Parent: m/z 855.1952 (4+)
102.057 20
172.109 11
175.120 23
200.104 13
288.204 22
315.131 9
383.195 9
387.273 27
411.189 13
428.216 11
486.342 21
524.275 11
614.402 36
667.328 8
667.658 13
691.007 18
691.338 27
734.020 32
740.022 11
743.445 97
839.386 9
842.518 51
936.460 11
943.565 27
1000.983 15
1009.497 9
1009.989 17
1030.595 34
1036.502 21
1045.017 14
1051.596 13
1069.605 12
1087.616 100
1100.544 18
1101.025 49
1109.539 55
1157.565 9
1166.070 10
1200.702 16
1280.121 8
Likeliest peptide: QADLIVMAHHTKEGEVEEAEIGSTVEQVVLR, probability 99%
Modified residues: none
Monoisotopic mass: 3416.7246 Da
Precursor error: +7.9 ppm
Matched intensity: 82%
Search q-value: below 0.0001
Source protein: Universal stress protein family (DVU_0261, Q72FF3)
Protein positions: 262-292
Organism: Nitratidesulfovibrio vulgaris
Fragment assignments: 102.057: imm(E), 172.109: a2, 175.120: y1, 200.104: b2, 288.204: y2, 315.131: b3, 387.273: y3, 411.189: b4-NH3, 428.216: b4, 486.342: y4, 524.275: b5-NH3, 614.402: y5, 740.022: b20+++, 743.445: y6, 842.518: y7, 936.460: b17-NH3++, 943.565: y8, 1000.983: b18-NH3++, 1009.497: b18++, 1030.595: y9, 1036.502: b19-NH3++, 1045.017: b19++, 1069.605: y10-H2O, 1087.616: y10, 1101.025: b20-NH3++, 1109.539: b20++, 1157.565: b21-NH3++, 1166.070: b21++, 1200.702: y11, 1280.121: b24-NH3++

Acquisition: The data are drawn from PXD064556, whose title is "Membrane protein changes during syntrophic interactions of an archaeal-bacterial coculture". Species listed for the study: Nitratidesulfovibrio vulgaris str. Hildenborough and Methanococcus maripaludis S2. Experimental condition: material: whole cells; medium: CCMA medium, anaerobic, 37 °C; time: stationary phase. Protease: trypsin. Run on Orbitrap Exploris 480, fragmented with HCD.